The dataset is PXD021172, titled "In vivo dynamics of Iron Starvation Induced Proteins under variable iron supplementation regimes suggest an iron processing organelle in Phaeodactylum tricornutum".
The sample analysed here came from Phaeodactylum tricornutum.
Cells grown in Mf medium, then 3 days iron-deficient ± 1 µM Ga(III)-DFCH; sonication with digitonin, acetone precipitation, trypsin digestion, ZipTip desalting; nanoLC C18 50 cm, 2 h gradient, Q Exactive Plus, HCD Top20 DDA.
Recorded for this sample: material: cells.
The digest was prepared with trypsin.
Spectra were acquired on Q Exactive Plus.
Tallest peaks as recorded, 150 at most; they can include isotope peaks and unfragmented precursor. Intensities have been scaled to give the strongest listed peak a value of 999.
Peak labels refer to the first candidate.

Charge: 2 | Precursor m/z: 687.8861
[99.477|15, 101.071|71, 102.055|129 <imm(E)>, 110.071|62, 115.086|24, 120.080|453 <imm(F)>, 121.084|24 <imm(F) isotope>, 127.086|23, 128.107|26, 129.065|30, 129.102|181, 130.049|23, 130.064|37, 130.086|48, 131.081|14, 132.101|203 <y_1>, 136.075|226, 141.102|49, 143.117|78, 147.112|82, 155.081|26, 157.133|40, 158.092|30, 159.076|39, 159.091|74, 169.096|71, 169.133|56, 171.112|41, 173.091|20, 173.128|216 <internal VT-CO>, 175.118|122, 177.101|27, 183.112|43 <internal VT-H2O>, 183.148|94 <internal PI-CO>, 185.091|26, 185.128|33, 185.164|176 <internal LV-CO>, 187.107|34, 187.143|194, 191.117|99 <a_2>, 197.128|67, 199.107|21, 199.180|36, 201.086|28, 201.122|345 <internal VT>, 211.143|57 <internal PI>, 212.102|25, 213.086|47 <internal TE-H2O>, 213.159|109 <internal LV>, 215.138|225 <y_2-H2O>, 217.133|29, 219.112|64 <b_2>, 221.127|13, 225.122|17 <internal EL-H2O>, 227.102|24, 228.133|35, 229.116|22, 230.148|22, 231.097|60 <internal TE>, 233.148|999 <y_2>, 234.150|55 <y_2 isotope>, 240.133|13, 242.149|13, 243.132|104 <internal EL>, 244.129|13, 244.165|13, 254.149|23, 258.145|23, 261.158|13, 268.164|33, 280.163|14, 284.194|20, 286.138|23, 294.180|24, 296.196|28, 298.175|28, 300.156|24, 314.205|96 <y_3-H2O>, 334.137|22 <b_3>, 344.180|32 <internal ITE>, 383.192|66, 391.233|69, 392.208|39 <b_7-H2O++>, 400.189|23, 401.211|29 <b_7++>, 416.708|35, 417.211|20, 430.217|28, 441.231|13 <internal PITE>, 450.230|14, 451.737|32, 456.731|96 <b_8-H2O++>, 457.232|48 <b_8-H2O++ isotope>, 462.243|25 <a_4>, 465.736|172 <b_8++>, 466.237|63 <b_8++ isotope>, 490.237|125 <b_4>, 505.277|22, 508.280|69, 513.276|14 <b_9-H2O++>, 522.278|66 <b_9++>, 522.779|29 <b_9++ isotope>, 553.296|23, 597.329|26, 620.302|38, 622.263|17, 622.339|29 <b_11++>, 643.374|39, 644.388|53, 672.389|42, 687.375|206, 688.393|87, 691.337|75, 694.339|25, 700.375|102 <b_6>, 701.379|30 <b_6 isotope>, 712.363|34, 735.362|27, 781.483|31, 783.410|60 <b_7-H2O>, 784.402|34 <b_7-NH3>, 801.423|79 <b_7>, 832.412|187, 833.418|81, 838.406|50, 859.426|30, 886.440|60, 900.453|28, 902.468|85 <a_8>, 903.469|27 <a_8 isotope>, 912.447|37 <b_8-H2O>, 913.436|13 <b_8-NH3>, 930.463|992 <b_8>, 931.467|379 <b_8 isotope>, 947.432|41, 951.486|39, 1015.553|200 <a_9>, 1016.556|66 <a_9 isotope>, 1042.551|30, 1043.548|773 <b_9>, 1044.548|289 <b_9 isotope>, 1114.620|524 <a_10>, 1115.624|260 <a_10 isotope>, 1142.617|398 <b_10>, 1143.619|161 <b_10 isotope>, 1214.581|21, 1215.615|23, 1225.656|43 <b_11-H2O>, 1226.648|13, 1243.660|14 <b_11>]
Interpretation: AFDRPITELVTL, 99%
Elemental formula: C63H103N15O19
Matched intensity: 68%
Measured neutral mass: 1373.758 Da
Cleavage: one end was not made by the enzyme
Stretches of unproven order: A1-F2, P5-I6